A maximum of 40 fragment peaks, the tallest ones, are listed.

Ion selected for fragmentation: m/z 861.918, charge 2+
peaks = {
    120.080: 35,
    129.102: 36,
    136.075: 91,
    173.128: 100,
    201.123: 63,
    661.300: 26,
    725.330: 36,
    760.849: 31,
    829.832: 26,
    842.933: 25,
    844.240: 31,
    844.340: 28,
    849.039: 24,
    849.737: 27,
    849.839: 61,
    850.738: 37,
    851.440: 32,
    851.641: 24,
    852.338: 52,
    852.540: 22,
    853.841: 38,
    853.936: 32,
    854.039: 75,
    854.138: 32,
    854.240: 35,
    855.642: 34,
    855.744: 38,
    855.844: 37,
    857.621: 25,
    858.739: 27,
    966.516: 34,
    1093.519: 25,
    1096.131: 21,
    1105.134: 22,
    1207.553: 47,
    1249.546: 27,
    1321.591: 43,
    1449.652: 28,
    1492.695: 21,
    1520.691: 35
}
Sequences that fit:
1. SLEDYVRETNNQALA - 90%
Modified residues: none | Formula: C72H115N21O28 | Cleavages seen: 6 of 14 | Stretches of unproven order: S1-L2, E3-T9, L14-A15
Fragment annotation: 136.075 imm(Y), 173.128 a2, 201.123 b2, 661.300 b11++, 725.330 b12++, 760.849 b13++, 1093.519 b9, 1207.553 b10, 1321.591 b11, 1449.652 b12, 1492.695 a13, 1520.691 b13

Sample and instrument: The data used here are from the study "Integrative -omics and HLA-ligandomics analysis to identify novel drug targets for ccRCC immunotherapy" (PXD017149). The sample was prepared from Homo sapiens. The sample: material: tumor tissue; clinical group: clear cell renal cell carcinoma; extract: HLA class II peptides (Tü39 and L243 immunoprecipitation). The experiment did not involve protease digestion of the sample. Fragmentation was carried out by HCD, with LTQ Orbitrap as the instrument.